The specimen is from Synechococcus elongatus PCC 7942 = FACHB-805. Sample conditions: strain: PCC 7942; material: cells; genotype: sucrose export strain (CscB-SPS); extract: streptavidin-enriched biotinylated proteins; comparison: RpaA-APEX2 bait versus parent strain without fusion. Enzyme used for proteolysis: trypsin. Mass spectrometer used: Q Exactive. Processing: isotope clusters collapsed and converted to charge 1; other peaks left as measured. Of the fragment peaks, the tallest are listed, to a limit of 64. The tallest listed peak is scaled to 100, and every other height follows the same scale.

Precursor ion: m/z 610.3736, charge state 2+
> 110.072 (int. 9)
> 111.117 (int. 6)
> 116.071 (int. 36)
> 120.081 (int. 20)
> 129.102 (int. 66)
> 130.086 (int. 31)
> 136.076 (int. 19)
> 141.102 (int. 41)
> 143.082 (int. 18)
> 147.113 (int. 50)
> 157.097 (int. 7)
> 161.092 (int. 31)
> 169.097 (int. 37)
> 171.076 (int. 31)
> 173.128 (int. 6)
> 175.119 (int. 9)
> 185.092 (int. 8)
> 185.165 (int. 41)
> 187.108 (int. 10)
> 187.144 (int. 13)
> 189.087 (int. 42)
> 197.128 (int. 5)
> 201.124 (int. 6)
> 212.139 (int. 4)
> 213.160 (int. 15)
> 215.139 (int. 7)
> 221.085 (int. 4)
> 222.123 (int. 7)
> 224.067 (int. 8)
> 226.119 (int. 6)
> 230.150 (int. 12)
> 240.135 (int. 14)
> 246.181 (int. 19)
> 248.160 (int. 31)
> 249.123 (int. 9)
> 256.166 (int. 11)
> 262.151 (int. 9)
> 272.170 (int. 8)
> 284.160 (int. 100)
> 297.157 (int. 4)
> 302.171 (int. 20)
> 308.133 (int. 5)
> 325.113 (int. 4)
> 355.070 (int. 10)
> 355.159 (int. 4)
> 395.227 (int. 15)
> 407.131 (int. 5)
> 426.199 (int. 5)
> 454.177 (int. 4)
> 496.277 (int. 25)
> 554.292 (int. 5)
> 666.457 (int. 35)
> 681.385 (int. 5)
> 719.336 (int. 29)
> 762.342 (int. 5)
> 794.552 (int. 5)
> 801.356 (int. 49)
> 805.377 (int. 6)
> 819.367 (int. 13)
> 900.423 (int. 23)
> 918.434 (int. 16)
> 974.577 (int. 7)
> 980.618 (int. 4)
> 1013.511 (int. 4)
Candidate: APAGEKPPLLVK
Confidence: 0.99
Could also be: nothing close
Modifications: none; Precursor error: -0.8 ppm; Matched intensity: 31%; Observed mass: 1218.733 Da; Order not shown by the fragments: A1-P2, P7-L10
Peaks accounted for:
y1	147.113
y2	246.181
y6	666.457
y7	794.552
y9	980.618
b2	169.097
b3	240.135
b4	297.157
b5	426.199
b6	554.292
b10	974.577
y1-18	129.102
y1-17	130.086
b3-18	222.123
a2	141.102
a3	212.139
internal PAG	226.119
internal PAGE	355.159